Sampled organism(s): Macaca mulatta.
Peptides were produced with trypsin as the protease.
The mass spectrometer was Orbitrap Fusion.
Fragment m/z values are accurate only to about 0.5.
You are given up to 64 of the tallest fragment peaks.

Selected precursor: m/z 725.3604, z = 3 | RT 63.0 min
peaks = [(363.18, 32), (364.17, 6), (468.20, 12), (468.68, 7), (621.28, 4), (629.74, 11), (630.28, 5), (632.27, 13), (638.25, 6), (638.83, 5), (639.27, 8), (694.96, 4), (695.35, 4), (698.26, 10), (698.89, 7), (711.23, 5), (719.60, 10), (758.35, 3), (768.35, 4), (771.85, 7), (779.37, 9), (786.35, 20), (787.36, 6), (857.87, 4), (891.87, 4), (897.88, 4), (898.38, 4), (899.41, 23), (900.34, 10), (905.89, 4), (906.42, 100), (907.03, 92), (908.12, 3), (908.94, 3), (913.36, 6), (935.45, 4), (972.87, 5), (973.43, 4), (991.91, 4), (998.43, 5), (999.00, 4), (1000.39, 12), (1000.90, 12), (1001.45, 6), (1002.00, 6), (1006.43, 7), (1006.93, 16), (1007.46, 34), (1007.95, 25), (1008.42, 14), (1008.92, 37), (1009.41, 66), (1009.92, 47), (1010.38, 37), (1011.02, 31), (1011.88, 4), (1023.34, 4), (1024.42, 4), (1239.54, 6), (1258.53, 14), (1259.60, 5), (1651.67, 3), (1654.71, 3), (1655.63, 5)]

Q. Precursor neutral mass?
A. 2173.059 Da; that is (m/z − 1.00728) times 3.

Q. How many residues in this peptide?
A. Residue count: 16.

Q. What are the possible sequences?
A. [TMTpro]-SC[Carbamidomethyl]SFIPNERFPGDSTR
ID confidence: 99%

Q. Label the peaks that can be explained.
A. 363.18 [y3]; 468.20 [y8(2+)]; 621.28 [b3-18]; 629.74 [y11-17(2+) or y11-18(2+)]; 632.27 [y6]; 638.25 [y11(2+)]; 639.27 [b3]; 694.96 [y12(2+)]; 698.26 [b9(2+)]; 719.60 [precursor-18(3+)]; 758.35 [a4]; 771.85 [b10(2+)]; 779.37 [y7]; 786.35 [b4]; 787.36 [b4+i]; 891.87 [y15(2+)]; 899.41 [b5]; 900.34 [b5+i]; 906.42 [b13(2+)]; 935.45 [y8]; 1000.90 [b15(2+)]; 1239.54 [b8]; 1258.53 [y11-17]; 1259.60 [y11-17+i]